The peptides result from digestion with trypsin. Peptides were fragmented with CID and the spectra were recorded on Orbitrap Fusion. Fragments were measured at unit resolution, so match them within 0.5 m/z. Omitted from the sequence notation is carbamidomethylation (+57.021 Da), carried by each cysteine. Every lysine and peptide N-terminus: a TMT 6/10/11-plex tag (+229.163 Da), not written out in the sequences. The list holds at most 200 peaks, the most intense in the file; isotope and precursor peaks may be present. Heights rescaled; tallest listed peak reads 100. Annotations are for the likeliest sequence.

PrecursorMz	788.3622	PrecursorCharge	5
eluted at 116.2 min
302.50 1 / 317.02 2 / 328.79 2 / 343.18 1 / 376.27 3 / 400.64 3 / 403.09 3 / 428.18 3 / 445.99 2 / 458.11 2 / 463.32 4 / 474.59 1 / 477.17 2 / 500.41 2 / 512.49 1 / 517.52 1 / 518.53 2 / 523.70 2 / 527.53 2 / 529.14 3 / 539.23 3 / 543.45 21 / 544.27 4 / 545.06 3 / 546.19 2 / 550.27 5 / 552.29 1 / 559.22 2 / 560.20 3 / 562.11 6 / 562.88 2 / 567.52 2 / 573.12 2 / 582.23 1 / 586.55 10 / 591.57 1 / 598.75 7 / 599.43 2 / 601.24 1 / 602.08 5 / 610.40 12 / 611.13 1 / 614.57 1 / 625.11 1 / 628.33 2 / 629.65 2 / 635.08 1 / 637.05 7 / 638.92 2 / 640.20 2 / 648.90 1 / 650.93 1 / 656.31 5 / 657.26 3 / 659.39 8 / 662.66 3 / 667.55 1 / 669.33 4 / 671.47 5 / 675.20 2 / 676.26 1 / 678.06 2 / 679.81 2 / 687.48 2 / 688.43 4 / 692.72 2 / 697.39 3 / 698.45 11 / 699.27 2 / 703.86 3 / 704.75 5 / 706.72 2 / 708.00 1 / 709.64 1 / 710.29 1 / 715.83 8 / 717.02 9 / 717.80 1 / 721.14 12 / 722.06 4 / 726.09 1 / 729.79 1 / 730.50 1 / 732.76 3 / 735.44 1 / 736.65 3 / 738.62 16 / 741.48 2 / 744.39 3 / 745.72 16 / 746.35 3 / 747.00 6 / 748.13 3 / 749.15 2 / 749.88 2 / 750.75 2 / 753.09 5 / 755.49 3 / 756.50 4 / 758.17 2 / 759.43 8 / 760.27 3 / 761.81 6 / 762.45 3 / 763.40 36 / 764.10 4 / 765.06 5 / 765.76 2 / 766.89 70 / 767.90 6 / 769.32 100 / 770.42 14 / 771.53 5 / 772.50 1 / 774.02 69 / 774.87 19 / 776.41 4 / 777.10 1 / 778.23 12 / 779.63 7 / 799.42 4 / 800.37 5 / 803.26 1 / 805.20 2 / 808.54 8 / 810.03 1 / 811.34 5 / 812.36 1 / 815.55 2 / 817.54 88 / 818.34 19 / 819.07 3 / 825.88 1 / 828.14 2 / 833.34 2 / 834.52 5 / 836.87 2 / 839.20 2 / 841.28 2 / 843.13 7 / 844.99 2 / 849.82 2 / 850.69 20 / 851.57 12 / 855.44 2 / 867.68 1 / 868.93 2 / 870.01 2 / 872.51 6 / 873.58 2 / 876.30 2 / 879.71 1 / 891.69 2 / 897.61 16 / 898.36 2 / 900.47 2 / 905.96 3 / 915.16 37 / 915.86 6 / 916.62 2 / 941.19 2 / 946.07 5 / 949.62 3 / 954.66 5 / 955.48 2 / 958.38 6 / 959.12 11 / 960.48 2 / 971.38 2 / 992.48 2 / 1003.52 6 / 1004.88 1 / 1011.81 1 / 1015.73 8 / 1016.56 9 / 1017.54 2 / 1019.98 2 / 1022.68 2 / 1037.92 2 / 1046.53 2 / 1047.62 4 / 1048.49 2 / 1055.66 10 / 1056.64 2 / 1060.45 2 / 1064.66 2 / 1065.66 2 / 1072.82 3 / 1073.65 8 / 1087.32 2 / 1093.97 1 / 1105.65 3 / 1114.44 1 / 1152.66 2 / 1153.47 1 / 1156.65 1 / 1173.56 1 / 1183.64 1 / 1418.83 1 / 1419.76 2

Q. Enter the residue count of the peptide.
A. Number of residues: 31.

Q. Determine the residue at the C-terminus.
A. K, that is, lysine.

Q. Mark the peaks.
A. 376.27 is y1+, 463.32 is y2+, 543.45 is b8++, 550.27 is y3+, 717.02 is y10++, 721.14 is b11++, 745.72 is y11++, 774.02 is y12++, 817.54 is y13++, 850.69 is b13++, 872.51 is b6+, 873.58 is b6+ isotope, 897.61 is y14++, 915.16 is b14++, 1015.73 is b16++, 1055.66 is y17++

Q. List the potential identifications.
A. IALESEGRPEEQMESDNCSGGDDDWTHLSSK
Confidence: 0.99
Lower-ranked matches: none

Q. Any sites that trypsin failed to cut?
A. None present.

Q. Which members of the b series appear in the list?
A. b6, b8, b11, b13, b14 and b16.